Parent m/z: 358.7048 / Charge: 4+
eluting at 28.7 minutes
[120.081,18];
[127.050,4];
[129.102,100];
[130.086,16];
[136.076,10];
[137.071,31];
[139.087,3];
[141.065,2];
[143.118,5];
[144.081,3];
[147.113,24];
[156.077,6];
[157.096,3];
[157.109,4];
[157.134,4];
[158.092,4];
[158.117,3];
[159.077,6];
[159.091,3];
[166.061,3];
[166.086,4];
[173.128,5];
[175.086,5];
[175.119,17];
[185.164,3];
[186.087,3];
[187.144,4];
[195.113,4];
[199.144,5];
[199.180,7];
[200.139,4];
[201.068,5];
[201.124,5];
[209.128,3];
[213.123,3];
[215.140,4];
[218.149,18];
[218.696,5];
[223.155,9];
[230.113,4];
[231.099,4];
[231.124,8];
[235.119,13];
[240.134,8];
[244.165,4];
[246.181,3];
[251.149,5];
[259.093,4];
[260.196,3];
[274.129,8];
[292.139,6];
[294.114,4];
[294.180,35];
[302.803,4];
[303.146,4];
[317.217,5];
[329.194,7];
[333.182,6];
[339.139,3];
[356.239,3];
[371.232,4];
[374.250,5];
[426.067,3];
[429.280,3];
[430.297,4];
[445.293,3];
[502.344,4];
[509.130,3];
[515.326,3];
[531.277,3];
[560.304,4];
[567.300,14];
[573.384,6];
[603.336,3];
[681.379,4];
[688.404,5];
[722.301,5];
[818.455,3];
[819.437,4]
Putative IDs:
1. LLKEEMDAKRAK (confidence 99%)
Molecular formula: C61H110N18O19S; Monoisotopic mass: 1430.7915 Da; Error: -1.0 ppm; Share of listed intensity explained: 34%; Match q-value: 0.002
Fragment matches:
ion	m/z
y1-H2O+	129.10
y1-NH3+	130.09
y1+	147.11
a2+	199.18
y2-H2O+	200.14
y2-NH3+	201.12
y2+	218.15
y3-H2O+	356.24
y3+	374.25
y4+	502.34
y5+	573.38
y6+	688.40
y7+	819.44

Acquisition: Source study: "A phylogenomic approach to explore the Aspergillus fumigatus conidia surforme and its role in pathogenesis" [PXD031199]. Experimental condition: material: conidial surface peptides (trypsin shaving); medium: potato dextrose agar. Digest: trypsin. MS/MS acquired on Q Exactive HF.